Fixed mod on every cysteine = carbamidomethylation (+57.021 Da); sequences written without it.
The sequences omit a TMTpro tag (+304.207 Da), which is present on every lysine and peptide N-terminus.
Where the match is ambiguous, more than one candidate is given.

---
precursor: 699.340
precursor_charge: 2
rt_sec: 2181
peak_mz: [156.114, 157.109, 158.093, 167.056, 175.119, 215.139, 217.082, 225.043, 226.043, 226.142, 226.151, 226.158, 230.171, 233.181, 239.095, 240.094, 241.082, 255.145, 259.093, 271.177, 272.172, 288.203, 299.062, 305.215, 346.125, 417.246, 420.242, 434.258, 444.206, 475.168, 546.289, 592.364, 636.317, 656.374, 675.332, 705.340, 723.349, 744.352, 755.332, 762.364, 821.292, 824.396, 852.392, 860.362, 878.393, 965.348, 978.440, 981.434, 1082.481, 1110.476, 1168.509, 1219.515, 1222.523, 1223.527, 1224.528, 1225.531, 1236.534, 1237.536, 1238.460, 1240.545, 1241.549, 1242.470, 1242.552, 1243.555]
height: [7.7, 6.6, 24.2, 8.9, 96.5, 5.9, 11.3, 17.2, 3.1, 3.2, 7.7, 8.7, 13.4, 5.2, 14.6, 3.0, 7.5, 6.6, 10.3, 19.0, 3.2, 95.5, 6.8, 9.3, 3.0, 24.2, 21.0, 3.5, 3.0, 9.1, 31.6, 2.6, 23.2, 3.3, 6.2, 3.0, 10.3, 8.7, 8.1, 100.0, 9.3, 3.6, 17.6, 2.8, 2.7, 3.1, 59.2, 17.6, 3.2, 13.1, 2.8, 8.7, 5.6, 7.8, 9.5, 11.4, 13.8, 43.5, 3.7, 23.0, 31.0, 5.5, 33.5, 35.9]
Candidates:
1) DTDSEEEIR - very high, 99%
Mods: only the fixed ones
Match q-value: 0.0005
Neutral mass: 1396.665 Da
Order not shown by the fragments: T2-D3
Interpreted peaks:
  175.12 y1 +R
  288.20 y2 +I
  417.25 y3 +E
  546.29 y4 +E
  675.33 y5 +E
  762.36 y6 +S
  978.44 y8 +TD
  420.24 b1 +D
  636.32 b3 +TD
  723.35 b4 +S
  852.39 b5 +E
  981.43 b6 +E
  1110.48 b7 +E
  157.11 y1-H2O
  158.09 y1-NH3
  271.18 y2-NH3
  744.35 y6-H2O
  860.36 y7-NH3
  705.34 b4-H2O
  824.40 a5
  1082.48 a7
  217.08 internal TD
  241.08 internal EE-H2O
  259.09 internal EE
  346.13 internal SEE
  475.17 internal SEEE
  305.22 intact tag

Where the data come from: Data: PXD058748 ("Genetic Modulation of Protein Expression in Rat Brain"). The analysed material came from Rattus norvegicus. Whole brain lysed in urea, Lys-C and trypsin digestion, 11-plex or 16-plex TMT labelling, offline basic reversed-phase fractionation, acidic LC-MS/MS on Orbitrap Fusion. Sample details: material: whole brain. The protease used was trypsin. Instrument: Orbitrap Fusion, HCD.